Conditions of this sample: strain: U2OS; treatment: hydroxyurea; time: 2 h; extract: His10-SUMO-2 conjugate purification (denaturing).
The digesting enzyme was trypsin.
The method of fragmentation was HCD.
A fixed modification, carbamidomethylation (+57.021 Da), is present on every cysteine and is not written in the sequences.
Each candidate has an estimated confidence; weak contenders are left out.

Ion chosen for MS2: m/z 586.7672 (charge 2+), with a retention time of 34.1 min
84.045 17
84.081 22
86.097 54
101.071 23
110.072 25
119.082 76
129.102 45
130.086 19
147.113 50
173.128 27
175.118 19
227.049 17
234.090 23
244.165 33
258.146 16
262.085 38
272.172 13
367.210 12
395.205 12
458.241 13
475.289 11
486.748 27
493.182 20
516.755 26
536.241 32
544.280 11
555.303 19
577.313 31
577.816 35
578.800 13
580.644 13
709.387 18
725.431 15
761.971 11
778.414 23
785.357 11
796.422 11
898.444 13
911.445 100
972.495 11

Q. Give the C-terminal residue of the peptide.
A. Lysine (K).

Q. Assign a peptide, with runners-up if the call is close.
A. TCN[Deamidated]SSFTNLK (high)

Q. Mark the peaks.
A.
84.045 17 ?
84.081 22 immonium K-NH3
86.097 54 immonium L/I
101.071 23 ?
110.072 25 ?
119.082 76 ?
129.102 45 y1-H2O
130.086 19 y1-NH3
147.113 50 y1
173.128 27 ?
175.118 19 ?
227.049 17 ?
234.090 23 a2
244.165 33 ?
258.146 16 ?
262.085 38 b2
272.172 13 ?
367.210 12 ?
395.205 12 ?
458.241 13 ?
475.289 11 y4
486.748 27 ?
493.182 20 ?
516.755 26 ?
536.241 32 y9^2
544.280 11 ?
555.303 19 ?
577.313 31 ?
577.816 35 ?
578.800 13 ?
580.644 13 ?
709.387 18 y6
725.431 15 ?
761.971 11 ?
778.414 23 y7-H2O
785.357 11 ?
796.422 11 y7
898.444 13 ?
911.445 100 y8
972.495 11 ?

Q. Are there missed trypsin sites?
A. Missed sites: 0.